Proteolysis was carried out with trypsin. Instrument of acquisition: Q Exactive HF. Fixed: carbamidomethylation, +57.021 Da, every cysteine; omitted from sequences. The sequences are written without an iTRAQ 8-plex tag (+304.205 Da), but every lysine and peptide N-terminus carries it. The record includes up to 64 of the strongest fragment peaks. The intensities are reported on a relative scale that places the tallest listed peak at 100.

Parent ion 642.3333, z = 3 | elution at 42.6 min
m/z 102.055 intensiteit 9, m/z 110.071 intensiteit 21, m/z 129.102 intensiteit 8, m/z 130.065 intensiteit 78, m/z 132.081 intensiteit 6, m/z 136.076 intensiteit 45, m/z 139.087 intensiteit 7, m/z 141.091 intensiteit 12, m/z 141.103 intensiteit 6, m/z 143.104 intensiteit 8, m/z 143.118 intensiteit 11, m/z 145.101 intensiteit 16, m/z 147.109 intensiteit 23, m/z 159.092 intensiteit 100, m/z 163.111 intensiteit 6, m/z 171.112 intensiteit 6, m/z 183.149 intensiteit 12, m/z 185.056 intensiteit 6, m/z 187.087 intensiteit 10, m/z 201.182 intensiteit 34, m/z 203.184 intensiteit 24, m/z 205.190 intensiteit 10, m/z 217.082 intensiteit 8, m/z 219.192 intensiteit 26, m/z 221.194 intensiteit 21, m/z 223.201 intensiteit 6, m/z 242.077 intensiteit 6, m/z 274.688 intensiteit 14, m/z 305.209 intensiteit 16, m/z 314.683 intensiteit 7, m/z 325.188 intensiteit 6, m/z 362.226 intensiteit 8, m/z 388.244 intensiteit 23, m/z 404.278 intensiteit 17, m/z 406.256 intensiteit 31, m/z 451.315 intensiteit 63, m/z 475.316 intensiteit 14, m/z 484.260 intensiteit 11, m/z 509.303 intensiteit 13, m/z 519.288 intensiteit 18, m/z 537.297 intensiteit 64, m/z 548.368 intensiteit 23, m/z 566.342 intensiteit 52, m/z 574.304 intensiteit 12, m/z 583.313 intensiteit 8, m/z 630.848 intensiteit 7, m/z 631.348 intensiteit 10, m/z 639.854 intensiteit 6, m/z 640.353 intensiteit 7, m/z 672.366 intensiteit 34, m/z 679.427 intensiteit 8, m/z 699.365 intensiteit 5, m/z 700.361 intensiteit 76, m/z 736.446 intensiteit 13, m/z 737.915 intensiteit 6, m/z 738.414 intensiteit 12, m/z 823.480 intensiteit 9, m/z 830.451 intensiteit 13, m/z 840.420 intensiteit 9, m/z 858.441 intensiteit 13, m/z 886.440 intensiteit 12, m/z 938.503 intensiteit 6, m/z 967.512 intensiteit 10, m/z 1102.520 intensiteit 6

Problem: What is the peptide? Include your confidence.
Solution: TMYWTDSGLDK
Estimated probability: 0.99
Next best: none

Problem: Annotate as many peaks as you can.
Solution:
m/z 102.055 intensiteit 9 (?), m/z 110.071 intensiteit 21 (?), m/z 129.102 intensiteit 8 (?), m/z 130.065 intensiteit 78 (?), m/z 132.081 intensiteit 6 (?), m/z 136.076 intensiteit 45 (immonium Y), m/z 139.087 intensiteit 7 (?), m/z 141.091 intensiteit 12 (?), m/z 141.103 intensiteit 6 (?), m/z 143.104 intensiteit 8 (?), m/z 143.118 intensiteit 11 (internal GL-CO), m/z 145.101 intensiteit 16 (?), m/z 147.109 intensiteit 23 (?), m/z 159.092 intensiteit 100 (immonium W), m/z 163.111 intensiteit 6 (?), m/z 171.112 intensiteit 6 (internal GL), m/z 183.149 intensiteit 12 (?), m/z 185.056 intensiteit 6 (?), m/z 187.087 intensiteit 10 (?), m/z 201.182 intensiteit 34 (?), m/z 203.184 intensiteit 24 (?), m/z 205.190 intensiteit 10 (?), m/z 217.082 intensiteit 8 (internal TD), m/z 219.192 intensiteit 26 (?), m/z 221.194 intensiteit 21 (?), m/z 223.201 intensiteit 6 (?), m/z 242.077 intensiteit 6 (?), m/z 274.688 intensiteit 14 (?), m/z 305.209 intensiteit 16 (intact tag), m/z 314.683 intensiteit 7 (?), m/z 325.188 intensiteit 6 (?), m/z 362.226 intensiteit 8 (?), m/z 388.244 intensiteit 23 (?), m/z 404.278 intensiteit 17 (?), m/z 406.256 intensiteit 31 (b(1)+), m/z 451.315 intensiteit 63 (y(1)+), m/z 475.316 intensiteit 14 (?), m/z 484.260 intensiteit 11 (?), m/z 509.303 intensiteit 13 (a(2)+), m/z 519.288 intensiteit 18 (b(2)-H2O+), m/z 537.297 intensiteit 64 (b(2)+), m/z 548.368 intensiteit 23 (?), m/z 566.342 intensiteit 52 (y(2)+), m/z 574.304 intensiteit 12 (?), m/z 583.313 intensiteit 8 (?), m/z 630.848 intensiteit 7 (?), m/z 631.348 intensiteit 10 (?), m/z 639.854 intensiteit 6 (?), m/z 640.353 intensiteit 7 (?), m/z 672.366 intensiteit 34 (a(3)+), m/z 679.427 intensiteit 8 (y(3)+), m/z 699.365 intensiteit 5 (?), m/z 700.361 intensiteit 76 (b(3)+), m/z 736.446 intensiteit 13 (y(4)+), m/z 737.915 intensiteit 6 (?), m/z 738.414 intensiteit 12 (?), m/z 823.480 intensiteit 9 (y(5)+), m/z 830.451 intensiteit 13 (?), m/z 840.420 intensiteit 9 (?), m/z 858.441 intensiteit 13 (a(4)+), m/z 886.440 intensiteit 12 (b(4)+), m/z 938.503 intensiteit 6 (y(6)+), m/z 967.512 intensiteit 10 (?), m/z 1102.520 intensiteit 6 (b(6)+)

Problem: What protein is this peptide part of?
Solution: Nidogen-2 (A0A8C2NTB4), residues 1228 to 1238; the same sequence is also encoded elsewhere (other genes: 8).

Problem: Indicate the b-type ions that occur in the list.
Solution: b1, b2, b3, b4 and b6.

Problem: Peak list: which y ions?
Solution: y1, y2, y3, y4, y5 and y6.